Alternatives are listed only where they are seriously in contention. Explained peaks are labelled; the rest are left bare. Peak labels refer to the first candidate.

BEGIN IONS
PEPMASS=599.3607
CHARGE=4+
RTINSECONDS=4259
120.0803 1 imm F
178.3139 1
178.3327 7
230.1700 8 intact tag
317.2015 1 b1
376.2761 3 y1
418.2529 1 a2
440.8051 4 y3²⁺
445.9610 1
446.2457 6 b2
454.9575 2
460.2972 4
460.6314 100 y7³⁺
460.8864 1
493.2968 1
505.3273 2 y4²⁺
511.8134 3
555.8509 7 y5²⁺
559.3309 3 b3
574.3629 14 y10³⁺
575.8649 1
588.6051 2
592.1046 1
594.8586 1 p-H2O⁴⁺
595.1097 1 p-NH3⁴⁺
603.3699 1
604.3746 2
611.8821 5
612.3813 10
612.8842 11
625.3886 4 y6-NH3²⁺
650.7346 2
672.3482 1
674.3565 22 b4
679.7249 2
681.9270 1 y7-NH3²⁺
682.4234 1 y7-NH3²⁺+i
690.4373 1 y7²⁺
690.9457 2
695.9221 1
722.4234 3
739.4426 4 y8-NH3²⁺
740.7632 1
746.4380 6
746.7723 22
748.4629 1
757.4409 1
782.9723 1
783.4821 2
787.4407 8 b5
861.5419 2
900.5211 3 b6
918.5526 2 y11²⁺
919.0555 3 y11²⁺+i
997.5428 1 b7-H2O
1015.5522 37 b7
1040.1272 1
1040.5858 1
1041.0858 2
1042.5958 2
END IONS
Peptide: [TMT6plex]-SEIDLLDIRTEFK[TMT6plex]K[TMT6plex]
Assignment confidence: high
Lower-ranked matches: -
Elemental formula: C100[13C]12H187N22[15N]3O31
Precursor mass error: -0.1 ppm
Explained intensity: 69%
Source protein: Annexin A3 (ANXA3, P12429)
Location: 280-293
Precursor neutral mass: 2393.414 Da

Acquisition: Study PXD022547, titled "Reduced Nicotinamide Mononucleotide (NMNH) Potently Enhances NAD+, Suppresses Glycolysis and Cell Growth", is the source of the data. Organism of origin: Homo sapiens. Recorded for this sample: material: cultured cells. Enzyme used for proteolysis: trypsin. Mass spectrometer Orbitrap Fusion Lumos, fragmentation HCD.